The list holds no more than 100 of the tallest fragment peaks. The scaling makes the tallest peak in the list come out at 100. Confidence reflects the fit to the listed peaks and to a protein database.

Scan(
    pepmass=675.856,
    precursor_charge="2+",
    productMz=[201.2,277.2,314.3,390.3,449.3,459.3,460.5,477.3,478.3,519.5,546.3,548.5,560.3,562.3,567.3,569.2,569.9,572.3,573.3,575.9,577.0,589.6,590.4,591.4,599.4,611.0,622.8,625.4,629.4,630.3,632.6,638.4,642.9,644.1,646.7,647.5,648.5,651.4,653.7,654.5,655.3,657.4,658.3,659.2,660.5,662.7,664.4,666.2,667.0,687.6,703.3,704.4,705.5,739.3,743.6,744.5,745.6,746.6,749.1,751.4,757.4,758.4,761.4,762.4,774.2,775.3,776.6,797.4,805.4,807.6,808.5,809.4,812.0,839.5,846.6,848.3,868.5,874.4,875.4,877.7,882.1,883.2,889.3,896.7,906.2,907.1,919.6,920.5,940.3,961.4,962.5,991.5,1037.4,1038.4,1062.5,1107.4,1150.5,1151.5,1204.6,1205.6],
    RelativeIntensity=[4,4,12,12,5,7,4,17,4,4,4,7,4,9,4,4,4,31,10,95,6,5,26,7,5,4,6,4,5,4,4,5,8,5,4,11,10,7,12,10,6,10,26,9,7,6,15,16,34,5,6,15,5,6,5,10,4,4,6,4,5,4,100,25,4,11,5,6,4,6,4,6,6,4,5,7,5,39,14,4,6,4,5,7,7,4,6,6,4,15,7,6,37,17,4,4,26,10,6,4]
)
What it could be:
1) TVIYLGQWNEK (0.99)
Mods: none
Molecular formula: C63H95N15O18
Calculated monoisotopic mass: 1349.6980 Da
Share of listed intensity explained: 60%
Backbone bonds with an ion: 8 of 10
Observed mass: 1349.697 Da
Stretches of unproven order: T1-V2, N9-E10
Fragment annotation: y3+ = 390.3 | y5+ = 704.4 | y6+ = 761.4 | y7+ = 874.4 | y8+ = 1037.4 | y9+ = 1150.5 | y9++ = 575.9 | b2+ = 201.2 | b3+ = 314.3 | b4+ = 477.3 | b5+ = 590.4 | b6+ = 647.5 | b7+ = 775.3 | b8+ = 961.4 | b10+ = 1204.6 | b4-H2O+ = 459.3 | b5-H2O+ = 572.3 | b6-H2O+ = 629.4 | b7-H2O+ = 757.4 | a4+ = 449.3 | a5+ = 562.3 | precursor-H2O++ = 667.0 | b4+ isotope = 478.3 | b5-H2O+ isotope = 573.3 | b5+ isotope = 591.4 | y5+ isotope = 705.5 | y6+ isotope = 762.4 | y7+ isotope = 875.4 | b8+ isotope = 962.5 | y8+ isotope = 1038.4 | y9+ isotope = 1151.5 | b10+ isotope = 1205.6

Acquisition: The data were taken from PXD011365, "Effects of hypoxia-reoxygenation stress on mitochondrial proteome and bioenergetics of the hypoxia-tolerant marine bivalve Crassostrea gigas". The sample originates from Magallana gigas. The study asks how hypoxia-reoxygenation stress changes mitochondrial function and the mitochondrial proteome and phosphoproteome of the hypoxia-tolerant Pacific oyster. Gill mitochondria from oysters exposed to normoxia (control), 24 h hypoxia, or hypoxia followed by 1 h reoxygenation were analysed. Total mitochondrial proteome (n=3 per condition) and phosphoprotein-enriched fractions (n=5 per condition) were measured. Proteins were subjected to digestion with trypsin. MS2 resolution: low (0.5 m/z tolerance).